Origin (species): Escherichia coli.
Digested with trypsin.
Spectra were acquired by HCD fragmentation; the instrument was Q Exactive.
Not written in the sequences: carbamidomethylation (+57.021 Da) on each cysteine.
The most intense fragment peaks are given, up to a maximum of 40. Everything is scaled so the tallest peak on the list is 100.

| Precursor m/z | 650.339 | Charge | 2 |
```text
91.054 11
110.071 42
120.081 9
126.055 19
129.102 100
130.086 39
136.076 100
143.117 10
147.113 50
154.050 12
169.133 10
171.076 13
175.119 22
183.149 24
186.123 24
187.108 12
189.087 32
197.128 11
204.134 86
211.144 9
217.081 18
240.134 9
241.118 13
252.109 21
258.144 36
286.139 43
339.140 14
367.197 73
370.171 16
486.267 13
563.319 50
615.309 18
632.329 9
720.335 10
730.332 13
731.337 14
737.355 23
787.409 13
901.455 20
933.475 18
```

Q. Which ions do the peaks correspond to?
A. y1 147.113 | y2 204.134 | y3 367.197 | y5 563.319 | y7 787.409 | y8 901.455 | b3 286.139 | b7 737.355 | b9 933.475 | y1-H2O 129.102 | y1-NH3 130.086 | y2-H2O 186.123 | y2-NH3 187.108 | b7-NH3 720.335 | a3 258.144 | int PV-CO 169.133 | int PV 197.128 | int NH 252.109 | int NHS 339.140 | imm H 110.071 | imm Y 136.076

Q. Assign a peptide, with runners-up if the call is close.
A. N[Deamidated]GLINHSPVYGK
Chance of being right: 95%
Other contenders: -

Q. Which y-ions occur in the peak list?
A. y1, y2, y3, y5, y7 and y8.